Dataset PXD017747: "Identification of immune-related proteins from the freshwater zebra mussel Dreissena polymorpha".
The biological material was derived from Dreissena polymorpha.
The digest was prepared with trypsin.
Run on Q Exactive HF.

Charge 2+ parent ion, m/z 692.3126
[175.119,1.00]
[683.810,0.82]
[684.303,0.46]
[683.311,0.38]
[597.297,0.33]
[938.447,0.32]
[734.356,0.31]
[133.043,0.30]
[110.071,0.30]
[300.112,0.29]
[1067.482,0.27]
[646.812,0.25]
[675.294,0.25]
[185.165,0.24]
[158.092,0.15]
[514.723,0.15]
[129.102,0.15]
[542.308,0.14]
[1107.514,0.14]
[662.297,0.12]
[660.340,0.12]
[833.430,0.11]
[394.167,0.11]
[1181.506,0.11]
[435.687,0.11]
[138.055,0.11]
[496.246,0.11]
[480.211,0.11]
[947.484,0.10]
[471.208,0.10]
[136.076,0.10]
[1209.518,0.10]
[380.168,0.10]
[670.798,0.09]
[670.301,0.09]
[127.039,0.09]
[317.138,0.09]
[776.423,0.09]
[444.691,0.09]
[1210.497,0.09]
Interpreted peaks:
175.119 y1 +R
496.246 y4 +ASY
597.297 y5 +T
734.356 y6 +H
938.447 y8 +GF
1067.482 y9 +E
317.138 b2 +C[Carbamidomethyl]R
394.167 b6++
444.691 b7++ +T
480.211 b8++ +A
1209.518 b10 +SY
158.092 y1-NH3
300.112 b2-NH3
435.687 b7-H2O++
471.208 b8-H2O++
514.723 b9-H2O++
133.043 a1
1181.506 a10
683.311 parent-H2O++
110.071 imm H
136.076 imm Y
Best hit: C[Carbamidomethyl]REGFHTASYR
Confidence: almost certain
Mods: carbamidomethylation on C1; Elemental formula: C58H86N20O18S; Bonds covered: 7 of 10; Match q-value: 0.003; Residues whose order the peaks leave open: C1-R2, G4-F5, S9-Y10